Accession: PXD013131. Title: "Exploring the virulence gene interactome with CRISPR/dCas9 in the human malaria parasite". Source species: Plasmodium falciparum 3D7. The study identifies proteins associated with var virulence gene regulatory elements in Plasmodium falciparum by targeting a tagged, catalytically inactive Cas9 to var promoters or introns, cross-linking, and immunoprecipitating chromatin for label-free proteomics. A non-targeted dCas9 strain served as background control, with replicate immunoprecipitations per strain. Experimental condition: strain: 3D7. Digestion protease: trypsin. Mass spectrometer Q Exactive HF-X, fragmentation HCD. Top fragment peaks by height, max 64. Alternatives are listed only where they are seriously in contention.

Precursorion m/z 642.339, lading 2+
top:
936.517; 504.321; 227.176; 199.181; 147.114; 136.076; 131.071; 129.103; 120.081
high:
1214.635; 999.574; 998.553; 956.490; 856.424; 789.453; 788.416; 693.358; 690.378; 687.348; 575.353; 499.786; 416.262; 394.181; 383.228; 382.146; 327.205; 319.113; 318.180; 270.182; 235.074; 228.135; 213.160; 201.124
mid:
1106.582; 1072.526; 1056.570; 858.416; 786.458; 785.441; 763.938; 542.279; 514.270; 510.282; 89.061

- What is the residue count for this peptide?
  Its length is 11 residues.

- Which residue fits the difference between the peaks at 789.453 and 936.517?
  The match is phenylalanine (F): gap 147.064, residue mass 147.068.

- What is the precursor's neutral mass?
  1282.663 Da, calculated as (m/z − 1.00728) × 2.

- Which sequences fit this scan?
    ISM(ox)FVDAPFIK - very high, 99%

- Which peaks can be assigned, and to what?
  147.114 [y1] | 504.321 [y4] | 575.353 [y5] | 690.378 [y6] | 789.453 [y7] | 936.517 [y8] | 542.279 [y9++] | 201.124 [b2] | 129.103 [y1-H2O] | 510.282 [y9-CH4SO++] | 1106.582 [y10-CH4SO] | 382.146 [internal SM(ox)F] | 394.181 [internal M(ox)FV] | 120.081 [imm F]

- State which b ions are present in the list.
  b2.

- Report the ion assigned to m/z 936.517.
  m/z 936.517 = y8; the last 8 residues (FVDAPFIK), charge 1+.

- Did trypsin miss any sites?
  Zero missed sites.